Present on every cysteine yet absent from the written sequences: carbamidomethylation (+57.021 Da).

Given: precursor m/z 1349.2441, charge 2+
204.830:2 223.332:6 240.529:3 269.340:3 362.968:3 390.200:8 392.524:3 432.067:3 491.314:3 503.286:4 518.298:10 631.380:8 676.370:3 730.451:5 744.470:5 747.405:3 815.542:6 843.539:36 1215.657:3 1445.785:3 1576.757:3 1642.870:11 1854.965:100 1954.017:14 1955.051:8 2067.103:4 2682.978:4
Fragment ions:
mz,ion
676.37,y6
747.41,y7
1215.66,y11
1642.87,y15
1854.97,y17
1954.02,y18
2067.10,y19
518.30,b4
631.38,b5
744.47,b6
843.54,b7
815.54,a7
503.29,internal-FEIL
First choice: IKFEILVPDAQLDQVIQAVVESSR
Confidence: 90%
Elemental formula: C121H201N31O38; Calculated mass: 2696.4749 Da; Error: -0.5 ppm; Cleavages seen: 8 of 23; From protein: Nitrogen regulatory protein P-II (glnB, A0A060HHF7); Location: 59-82; Observed mass: 2696.474 Da; Order not fixed by the main ion series: I1-E4, P8-D9, A10-D13, Q14-Q17, V19-R24

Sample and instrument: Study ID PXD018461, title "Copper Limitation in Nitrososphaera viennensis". Source organism: Nitrososphaera viennensis EN76. Biomass filtered, bead-beating lysis, TRIzol protein extraction, methanol/acetone wash, in-solution Lys-C/trypsin digestion, desalting; 0.5 µg peptides on EASY-Spray C18, label-free DDA HCD on Q Exactive Plus. Sample details: strain: EN76; material: cells; treatment: copper limitation (TETA chelator); time: 13 days; extract: TRIzol protein extract. The enzyme used for digestion was trypsin. The mass spectrometer used for acquisition was Q Exactive Plus. Fragment peaks have been charge-reduced to 1+ wherever their charge could be determined.